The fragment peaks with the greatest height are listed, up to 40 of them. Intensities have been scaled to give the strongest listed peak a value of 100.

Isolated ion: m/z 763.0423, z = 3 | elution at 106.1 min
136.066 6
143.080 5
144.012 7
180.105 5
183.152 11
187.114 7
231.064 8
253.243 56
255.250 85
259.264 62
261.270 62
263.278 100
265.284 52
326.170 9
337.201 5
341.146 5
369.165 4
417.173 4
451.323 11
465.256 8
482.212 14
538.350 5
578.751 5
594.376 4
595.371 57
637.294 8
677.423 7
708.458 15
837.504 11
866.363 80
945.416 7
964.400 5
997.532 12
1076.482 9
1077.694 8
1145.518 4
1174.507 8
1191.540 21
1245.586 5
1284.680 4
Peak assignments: int. DPI 326.170; y1 451.323; y2 538.350; y3 595.371; b3 637.294; y4 708.458; y5 837.504; b5 866.363; b6-H2O 945.416; y6 997.532; b7 1076.482; b8-NH3 1174.507; b8 1191.540
Shortlist: {"(tmtpro)-C(cam)GDNDPIDVC(cam)EIGSK(tmtpro)": "99%"}
Elemental formula: C82[13C]14H157N21[15N]4O34S2 | Share of listed intensity explained: 32% | Cleavages seen: 10 of 14 | Neutral mass: 2286.105 Da

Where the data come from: Species of origin: Cricetulus griseus. Experimental condition: run type: fraction series; strain: CHO-K1 GS; material: cells; extract: tryptic peptides, high pH reversed-phase fraction; fraction: fraction 1. Protease for the digest: trypsin. Instrument: timsTOF Pro.